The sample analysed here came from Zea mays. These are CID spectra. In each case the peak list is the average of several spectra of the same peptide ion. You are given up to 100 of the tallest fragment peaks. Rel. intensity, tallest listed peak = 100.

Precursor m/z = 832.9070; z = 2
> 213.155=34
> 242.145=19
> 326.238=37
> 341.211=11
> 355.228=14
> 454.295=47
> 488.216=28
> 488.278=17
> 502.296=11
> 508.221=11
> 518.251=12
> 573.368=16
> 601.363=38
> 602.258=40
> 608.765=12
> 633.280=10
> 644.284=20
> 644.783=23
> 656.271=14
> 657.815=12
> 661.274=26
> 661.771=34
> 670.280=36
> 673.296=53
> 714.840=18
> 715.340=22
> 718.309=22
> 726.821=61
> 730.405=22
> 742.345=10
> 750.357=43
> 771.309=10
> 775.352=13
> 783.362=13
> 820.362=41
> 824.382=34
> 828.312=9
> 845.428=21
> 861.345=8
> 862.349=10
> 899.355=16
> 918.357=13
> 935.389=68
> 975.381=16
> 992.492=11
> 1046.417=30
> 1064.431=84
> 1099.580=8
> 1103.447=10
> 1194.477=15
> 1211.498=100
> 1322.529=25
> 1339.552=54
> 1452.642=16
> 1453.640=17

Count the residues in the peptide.
Residue count: 14.

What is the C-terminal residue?
F, phenylalanine.

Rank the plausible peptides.
VLIQFEDFANHNAF - 0.99

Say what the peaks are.
488.216 [y4], 602.258 [y5 +N], 673.296 [y6 +A], 820.362 [y7 +F], 935.389 [y8 +D], 1064.431 [y9 +E], 1211.498 [y10 +F], 1339.552 [y11 +Q], 670.280 [y11^2], 1452.642 [y12 +I], 726.821 [y12^2], 783.362 [y13^2 +L], 213.155 [b2 +VL], 326.238 [b3 +I], 454.295 [b4 +Q], 601.363 [b5 +F], 730.405 [b6 +E], 845.428 [b7 +D], 992.492 [b8 +F], 657.815 [b11^2 +ANH], 714.840 [b12^2 +N], 750.357 [b13^2 +A], 656.271 [y6-NH3], 918.357 [y8-NH3], 1046.417 [y9-H2O], 1194.477 [y10-NH3], 1322.529 [y11-NH3], 661.274 [y11-H2O^2], 661.771 [y11-NH3^2], 718.309 [y12-NH3^2], 573.368 [a5], 824.382 [parent-NH3^2], 242.145 [IQ internal], 355.228 [LIQ internal], 502.296 [LIQF internal], 518.251 [IQFE internal], 715.340 [b12^2 isotope], 1453.640 [y12 isotope]

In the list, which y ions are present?
y4, y5, y6, y7, y8, y9, y10, y11, y12 and y13.

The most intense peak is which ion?
m/z: 1211.498 | Ion: y10 | Description: the last 10 residues (FEDFANHNAF), charge 1+